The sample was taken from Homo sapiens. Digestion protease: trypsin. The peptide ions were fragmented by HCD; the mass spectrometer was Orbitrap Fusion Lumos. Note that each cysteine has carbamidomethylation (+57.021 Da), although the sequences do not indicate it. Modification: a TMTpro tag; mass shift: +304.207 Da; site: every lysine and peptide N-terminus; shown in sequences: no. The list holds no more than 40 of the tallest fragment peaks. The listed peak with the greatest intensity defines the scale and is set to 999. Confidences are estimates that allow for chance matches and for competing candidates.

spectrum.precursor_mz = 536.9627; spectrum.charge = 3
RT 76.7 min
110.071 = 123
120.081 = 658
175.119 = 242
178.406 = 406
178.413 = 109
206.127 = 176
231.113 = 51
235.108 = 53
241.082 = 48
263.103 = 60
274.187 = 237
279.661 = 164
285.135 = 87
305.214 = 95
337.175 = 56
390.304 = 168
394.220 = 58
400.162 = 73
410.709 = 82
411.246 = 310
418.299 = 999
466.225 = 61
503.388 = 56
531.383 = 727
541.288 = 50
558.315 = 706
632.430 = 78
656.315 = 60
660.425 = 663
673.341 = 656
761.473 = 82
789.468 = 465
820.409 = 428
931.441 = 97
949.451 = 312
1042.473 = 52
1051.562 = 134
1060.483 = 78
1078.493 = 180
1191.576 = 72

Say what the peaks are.
b1 (418.30), b2 (531.38), y4 (558.32), b3 (660.43), imm(F) (120.08), y5 (673.34), b4 (789.47), y6 (820.41), y7 (949.45), y3 (411.25), y1 (175.12), y2 (274.19), y8 (1078.49), y3²⁺ (206.13), a1 (390.30), y4²⁺ (279.66), b6 (1051.56), imm(H) (110.07), y7-H2O (931.44), intact tag (305.21), internal FH (285.14), y6²⁺ (410.71), a4 (761.47), a3 (632.43), y8-H2O (1060.48), internal DFH (400.16), y9 (1191.58), y7-H2O²⁺ (466.23), internal FD (263.10), y5-NH3 (656.32), y3-NH3 (394.22), a2 (503.39), y5²⁺ (337.18), internal FD-CO (235.11), y4-NH3 (541.29)

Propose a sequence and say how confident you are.
LLEEFDFHVR
Probability: 99%

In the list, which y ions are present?
y1, y2, y3, y4, y5, y6, y7, y8 and y9.

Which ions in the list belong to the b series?
b1, b2, b3, b4 and b6.

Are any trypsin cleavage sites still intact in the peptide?
None.